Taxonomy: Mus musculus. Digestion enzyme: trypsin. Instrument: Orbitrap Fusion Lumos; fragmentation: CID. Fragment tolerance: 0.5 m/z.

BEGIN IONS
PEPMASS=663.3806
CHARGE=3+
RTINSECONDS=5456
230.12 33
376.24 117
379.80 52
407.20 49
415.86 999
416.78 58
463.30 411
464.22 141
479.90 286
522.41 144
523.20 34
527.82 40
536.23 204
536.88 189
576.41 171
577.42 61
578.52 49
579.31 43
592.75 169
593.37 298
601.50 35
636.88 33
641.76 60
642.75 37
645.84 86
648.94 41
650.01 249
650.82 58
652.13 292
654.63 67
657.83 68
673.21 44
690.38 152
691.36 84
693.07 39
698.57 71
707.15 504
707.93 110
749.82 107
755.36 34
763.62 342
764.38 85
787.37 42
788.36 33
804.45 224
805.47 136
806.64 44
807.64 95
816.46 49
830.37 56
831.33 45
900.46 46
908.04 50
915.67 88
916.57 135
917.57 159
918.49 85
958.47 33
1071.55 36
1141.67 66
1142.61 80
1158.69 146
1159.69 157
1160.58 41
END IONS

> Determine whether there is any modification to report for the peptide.
Reportable modification: yes; a TMT 6/10/11-plex tag on the N-terminus and a TMT 6/10/11-plex tag on K13.

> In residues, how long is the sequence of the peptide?
It has 13 residues.

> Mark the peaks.
y1 at 376.24; y2 at 463.30; y3 at 576.41; y4 at 690.38; y5 at 804.45; y6 at 917.57; y8 at 1158.69; b5 at 830.37; b5++ at 415.86; b6 at 958.47; b6++ at 479.90; b7 at 1071.55; b7++ at 536.23; b8++ at 592.75; b9++ at 650.01; b10++ at 707.15; b11++ at 763.62; y8-NH3 at 1141.67; y2 13C at 464.22; y3 13C at 577.42; y4 13C at 691.36; y5 13C at 805.47; y6 13C at 918.49

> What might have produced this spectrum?
(tmt)-RSNQDQILNNLSK(tmt) [99%]

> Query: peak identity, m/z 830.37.
That peak, m/z 830.37, is b5: the first 5 residues (RSNQD), charge 1+.

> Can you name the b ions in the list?
b5, b6, b7, b8, b9, b10 and b11.